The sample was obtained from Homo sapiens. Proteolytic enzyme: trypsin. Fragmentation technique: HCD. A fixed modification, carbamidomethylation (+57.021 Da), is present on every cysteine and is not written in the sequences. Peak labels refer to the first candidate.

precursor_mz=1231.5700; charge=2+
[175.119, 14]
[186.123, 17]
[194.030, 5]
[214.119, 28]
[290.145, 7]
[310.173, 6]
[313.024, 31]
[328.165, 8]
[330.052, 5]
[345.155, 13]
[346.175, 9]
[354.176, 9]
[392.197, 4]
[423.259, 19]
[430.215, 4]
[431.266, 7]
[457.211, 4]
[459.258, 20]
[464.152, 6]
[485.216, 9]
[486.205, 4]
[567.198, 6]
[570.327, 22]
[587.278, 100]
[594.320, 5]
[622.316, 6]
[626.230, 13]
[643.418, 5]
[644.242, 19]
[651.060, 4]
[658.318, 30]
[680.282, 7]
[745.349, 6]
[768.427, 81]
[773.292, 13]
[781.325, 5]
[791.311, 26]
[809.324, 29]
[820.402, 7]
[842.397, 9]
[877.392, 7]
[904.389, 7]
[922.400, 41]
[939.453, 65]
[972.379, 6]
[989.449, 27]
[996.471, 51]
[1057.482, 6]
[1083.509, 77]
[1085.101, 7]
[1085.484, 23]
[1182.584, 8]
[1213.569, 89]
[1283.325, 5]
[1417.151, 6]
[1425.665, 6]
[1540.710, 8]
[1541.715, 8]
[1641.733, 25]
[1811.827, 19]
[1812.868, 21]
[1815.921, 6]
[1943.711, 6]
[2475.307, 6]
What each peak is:
ion	m/z
y1+ +R	175.119
y2+ +D	290.145
y5+ +PAE	587.278
y6+ +A	658.318
y7+ +S	745.349
y8+ +P	842.397
y9+ +P	939.453
y10+ +G	996.471
y11+ +S	1083.509
y12+ +V	1182.584
y14+ +DQ	1425.665
y15+ +D	1540.710
y16+ +T	1641.733
y18+ +GL	1811.827
b2+ +NV	214.119
b3+ +M	345.155
b8+	820.402
b5-H2O+	485.216
b5-NH3+	486.205
a2+	186.123
y15+ M+1	1541.715
Proposed peptide: NVMSAFGLTDDQVSGPPSAPAEDR selected as M+1
ID confidence: 90%
Alternatives: n/a
Mods: none; Explained intensity: 44%; Bonds covered: 16 of 23; Taxon: Homo sapiens; Residues whose order the peaks leave open: N1-V2, S4-F6, G7-L8, D11-Q12, P20-E22